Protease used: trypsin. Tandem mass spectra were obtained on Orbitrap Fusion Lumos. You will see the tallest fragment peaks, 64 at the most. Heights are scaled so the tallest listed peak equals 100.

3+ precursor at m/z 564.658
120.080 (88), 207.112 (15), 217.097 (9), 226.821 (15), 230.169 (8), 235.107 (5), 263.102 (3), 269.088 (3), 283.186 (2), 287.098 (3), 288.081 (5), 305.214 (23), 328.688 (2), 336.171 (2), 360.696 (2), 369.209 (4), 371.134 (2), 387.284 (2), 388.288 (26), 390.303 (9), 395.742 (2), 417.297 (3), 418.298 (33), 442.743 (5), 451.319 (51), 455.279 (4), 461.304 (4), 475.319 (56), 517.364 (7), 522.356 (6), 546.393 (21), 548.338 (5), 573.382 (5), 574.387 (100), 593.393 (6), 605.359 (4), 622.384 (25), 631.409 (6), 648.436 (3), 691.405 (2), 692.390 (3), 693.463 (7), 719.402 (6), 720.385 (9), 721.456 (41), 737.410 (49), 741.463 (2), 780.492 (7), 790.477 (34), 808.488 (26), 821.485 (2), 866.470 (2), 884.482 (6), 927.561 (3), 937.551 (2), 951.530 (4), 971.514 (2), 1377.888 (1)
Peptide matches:
1) (+304.21)-IGVFSFN(+0.98)GNK(+304.21) (confidence 0.99)
PTMs: a TMTpro tag on the N-terminus, deamidation on N7 and a TMTpro tag on K10
Explained intensity: 84%
Bond coverage: 9 of 9
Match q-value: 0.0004
Protein: GDP-perosamine synthase (Bd1679, Q6MMF4)
Protein positions: 205-214
Protein's organism: Bdellovibrio bacteriovorus
Ion assignments:
- 120.08: immonium F
- 207.11: internal-FS-CO
- 217.10: internal-FS-H2O
- 235.11: internal-FS
- 263.10: internal-FN(+0.98)
- 283.19: y2^2
- 287.10: internal-N(+0.98)GN
- 305.21: whole tag
- 360.70: y4-NH3^2
- 369.21: y4^2
- 390.30: a1
- 418.30: b1
- 442.74: y5^2
- 451.32: y1
- 475.32: b2
- 546.39: a3
- 548.34: y2-NH3
- 574.39: b3
- 605.36: y3-NH3
- 622.38: y3
- 693.46: a4
- 719.40: y4-H2O
- 720.39: y4-NH3
- 721.46: b4
- 737.41: y4
- 780.49: a5
- 790.48: b5-H2O
- 808.49: b5
- 884.48: y5
- 937.55: b6-H2O
- 971.51: y6